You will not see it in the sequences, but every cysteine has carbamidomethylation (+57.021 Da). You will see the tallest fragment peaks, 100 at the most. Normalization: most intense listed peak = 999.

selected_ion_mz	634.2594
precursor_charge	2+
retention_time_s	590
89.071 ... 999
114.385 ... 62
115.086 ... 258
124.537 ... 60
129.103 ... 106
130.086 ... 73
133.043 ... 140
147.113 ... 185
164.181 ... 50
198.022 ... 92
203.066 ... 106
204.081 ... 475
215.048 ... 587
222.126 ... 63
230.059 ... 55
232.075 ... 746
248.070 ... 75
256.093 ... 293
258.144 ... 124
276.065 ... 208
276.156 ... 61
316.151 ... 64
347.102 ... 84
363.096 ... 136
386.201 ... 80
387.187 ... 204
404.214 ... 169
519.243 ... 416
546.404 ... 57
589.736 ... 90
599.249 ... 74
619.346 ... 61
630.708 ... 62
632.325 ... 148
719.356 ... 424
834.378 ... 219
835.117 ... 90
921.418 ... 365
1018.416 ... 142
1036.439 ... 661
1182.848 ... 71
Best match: ACDSDSLDQEK 99%
Modified residues: only the fixed ones
Mass error: +0.7 ppm
Backbone bonds with an ion: 9 of 10
Annotation:
m/z 232.075: b2
m/z 1036.439: y9
m/z 204.081: a2
m/z 719.356: y6
m/z 519.243: y4
m/z 921.418: y8
m/z 834.378: y7
m/z 276.065: internal CD
m/z 387.187: y3-NH3
m/z 147.113: y1
m/z 404.214: y3
m/z 632.325: y5
m/z 133.043: C(cam) immonium
m/z 363.096: internal CDS
m/z 258.144: y2-H2O
m/z 129.103: y1-H2O
m/z 203.066: internal DS
m/z 589.736: y10-H2O++
m/z 347.102: b3
m/z 386.201: y3-H2O
m/z 248.070: internal CD-CO
m/z 130.086: y1-NH3
m/z 316.151: internal DSL
m/z 276.156: y2

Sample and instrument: Sample conditions: organism: Arabidopsis thaliana; strain: Columbia; material: native 2D gel piece of submerged culture medium; genotype: wild type; medium: B5 liquid medium with 1% sucrose; extract: in-gel Lys-C/trypsin digest. Digestion: trypsin. Setup: Q Exactive, HCD.